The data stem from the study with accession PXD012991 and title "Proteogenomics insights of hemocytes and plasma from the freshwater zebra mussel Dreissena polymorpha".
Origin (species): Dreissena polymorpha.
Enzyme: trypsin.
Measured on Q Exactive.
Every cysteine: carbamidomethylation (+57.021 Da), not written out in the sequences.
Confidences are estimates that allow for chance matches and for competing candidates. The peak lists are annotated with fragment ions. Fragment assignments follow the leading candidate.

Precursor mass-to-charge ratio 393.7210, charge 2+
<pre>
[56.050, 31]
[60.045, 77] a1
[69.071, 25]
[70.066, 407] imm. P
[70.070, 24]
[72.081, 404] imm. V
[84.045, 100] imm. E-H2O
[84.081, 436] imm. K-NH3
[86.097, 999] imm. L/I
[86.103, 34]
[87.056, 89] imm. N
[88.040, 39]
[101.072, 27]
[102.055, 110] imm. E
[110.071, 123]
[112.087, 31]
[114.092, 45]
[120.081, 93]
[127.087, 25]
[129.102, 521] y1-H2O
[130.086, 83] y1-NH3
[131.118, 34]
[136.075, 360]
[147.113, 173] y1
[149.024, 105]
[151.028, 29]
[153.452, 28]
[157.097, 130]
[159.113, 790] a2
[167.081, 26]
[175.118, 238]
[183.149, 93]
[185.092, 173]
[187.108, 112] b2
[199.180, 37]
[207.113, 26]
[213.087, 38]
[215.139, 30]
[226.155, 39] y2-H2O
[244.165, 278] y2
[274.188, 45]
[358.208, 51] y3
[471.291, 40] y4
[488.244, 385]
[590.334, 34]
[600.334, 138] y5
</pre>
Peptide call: SVEINPK
Confidence in the match: firm
Chemical formula: C34H59N9O12 | Monoisotopic mass: 785.4283 Da | Mass error: -1.1 ppm | Matched intensity: 68% | Backbone bonds with an ion: 5 of 6 | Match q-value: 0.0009 | Protein: Oxysterol-binding protein (DPMN_020997, A0A9D4NM65) | Position in protein: 147-153 | Taxon: Dreissena polymorpha | Neutral mass: 785.427 Da | Stretches of unproven order: S1-V2